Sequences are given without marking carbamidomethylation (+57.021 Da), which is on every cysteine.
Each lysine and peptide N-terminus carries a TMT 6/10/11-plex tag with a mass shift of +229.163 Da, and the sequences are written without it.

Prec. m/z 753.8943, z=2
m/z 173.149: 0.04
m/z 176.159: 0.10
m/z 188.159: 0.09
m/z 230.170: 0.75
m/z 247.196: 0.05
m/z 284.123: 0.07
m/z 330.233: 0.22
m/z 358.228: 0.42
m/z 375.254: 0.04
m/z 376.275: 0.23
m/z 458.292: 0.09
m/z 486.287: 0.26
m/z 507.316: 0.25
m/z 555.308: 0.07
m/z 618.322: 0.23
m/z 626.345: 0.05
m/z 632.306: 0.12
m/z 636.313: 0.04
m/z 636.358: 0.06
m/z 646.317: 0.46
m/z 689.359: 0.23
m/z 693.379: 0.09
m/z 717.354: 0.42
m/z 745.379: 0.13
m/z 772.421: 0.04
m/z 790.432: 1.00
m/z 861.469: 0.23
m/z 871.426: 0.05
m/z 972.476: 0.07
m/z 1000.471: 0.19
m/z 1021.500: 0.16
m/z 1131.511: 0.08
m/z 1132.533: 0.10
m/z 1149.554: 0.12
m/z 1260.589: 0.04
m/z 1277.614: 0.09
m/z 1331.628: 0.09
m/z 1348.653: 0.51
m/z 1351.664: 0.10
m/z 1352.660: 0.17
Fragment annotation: 376.275 -> y1, 507.316 -> y2, 636.358 -> y3, 693.379 -> y4, 790.432 -> y5, 861.469 -> y6, 1021.500 -> y7, 1149.554 -> y8, 358.228 -> b1, 486.287 -> b2, 646.317 -> b3, 717.354 -> b4, 871.426 -> b6, 1000.471 -> b7, 1131.511 -> b8, 772.421 -> y5-H2O, 1132.533 -> y8-NH3, 330.233 -> a1, 458.292 -> a2, 618.322 -> a3, 689.359 -> a4, 972.476 -> a7, 745.379 -> parent-NH3 2+, 284.123 -> int PGE, 230.170 -> whole tag
Best match: QQCAPGEMK (very high, 99%)
Modified residues: only the fixed ones | Elemental formula: C57[13C]8H109N15[15N]2O19S2 | Error: +0.3 ppm | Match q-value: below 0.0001 | Order not fixed by the main ion series: none

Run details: The analysed material came from Drosophila melanogaster. Sample details: material: embryos; time: 18-24 h after egg laying; extract: anti-HA immunoprecipitation; mixed conditions: BRWD3-HA IP and Oregon-R control IP, 3 replicates each. Digest: trypsin. These are HCD spectra acquired on Orbitrap Fusion.